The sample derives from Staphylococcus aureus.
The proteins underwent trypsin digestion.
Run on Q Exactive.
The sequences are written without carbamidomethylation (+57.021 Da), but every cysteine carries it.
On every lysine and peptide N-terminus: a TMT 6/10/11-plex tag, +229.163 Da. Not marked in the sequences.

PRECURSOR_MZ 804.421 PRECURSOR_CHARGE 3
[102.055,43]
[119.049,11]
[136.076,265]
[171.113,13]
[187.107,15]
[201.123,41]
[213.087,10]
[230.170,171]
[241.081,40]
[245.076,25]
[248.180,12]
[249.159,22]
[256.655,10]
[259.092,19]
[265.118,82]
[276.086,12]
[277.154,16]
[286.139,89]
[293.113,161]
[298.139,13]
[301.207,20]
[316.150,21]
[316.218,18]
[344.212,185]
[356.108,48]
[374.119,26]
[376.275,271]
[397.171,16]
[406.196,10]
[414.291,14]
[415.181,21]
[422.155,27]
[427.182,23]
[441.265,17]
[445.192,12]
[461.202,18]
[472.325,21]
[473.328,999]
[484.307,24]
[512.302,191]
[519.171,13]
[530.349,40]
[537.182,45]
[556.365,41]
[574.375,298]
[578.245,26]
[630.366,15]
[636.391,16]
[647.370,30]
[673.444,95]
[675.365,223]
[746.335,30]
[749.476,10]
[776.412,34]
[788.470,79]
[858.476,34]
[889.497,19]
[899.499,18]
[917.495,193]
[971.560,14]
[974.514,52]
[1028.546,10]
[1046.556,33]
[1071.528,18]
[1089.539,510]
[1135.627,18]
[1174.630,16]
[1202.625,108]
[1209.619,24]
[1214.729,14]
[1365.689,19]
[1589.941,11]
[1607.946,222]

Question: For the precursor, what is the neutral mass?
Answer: Neutral mass: 2410.241 Da; formula: (m/z − 1.00728) × 3.

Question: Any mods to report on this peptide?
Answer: No, none to report.

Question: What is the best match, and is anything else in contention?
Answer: NPAYEIGDIYEEDVTPK
Chance of being right: 99%

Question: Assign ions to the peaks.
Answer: 473.328 (y_2) | 1089.539 (b_8) | 574.375 (y_3) | 376.275 (y_1) | 136.076 (imm. Y) | 675.365 (b_4) | 917.495 (b_6) | 512.302 (b_3) | 344.212 (b_1) | 230.170 (whole tag) | 293.113 (internal-YE) | 1202.625 (b_9) | 673.444 (y_4) | 286.139 (internal-IGD) | 265.118 (internal-YE-CO) | 788.470 (y_5) | 974.514 (b_7) | 356.108 (internal-EED-H2O) | 537.182 (internal-YEED) | 102.055 (imm. E) | 201.123 (internal-VT) | 556.365 (y_3-H2O) | 241.081 (internal-EE-H2O) | 1046.556 (y_7) | 647.370 (a_4) | 422.155 (internal-YEE) | 374.119 (internal-EED) | 245.076 (internal-ED) | 484.307 (a_3) | 1209.619 (y_8) | 249.159 (internal-IY-CO) | 316.150 (internal-DVT) | 415.181 (internal-EIGD) | 259.092 (internal-EE) | 889.497 (a_6) | 1365.689 (b_10) | 316.218 (a_1) | 461.202 (internal-PAYE) | 1071.528 (b_8-H2O) | 441.265 (b_2) | 277.154 (internal-IY) | 1174.630 (a_9) | 298.139 (internal-DVT-H2O) | 171.113 (internal-IG) | 445.192 (internal-EDVT) | 406.196 (internal-YEI) | 1028.546 (y_7-H2O)

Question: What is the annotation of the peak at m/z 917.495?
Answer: That's b_6 at m/z 917.495, in other words the first 6 residues (NPAYEI), charge 1+.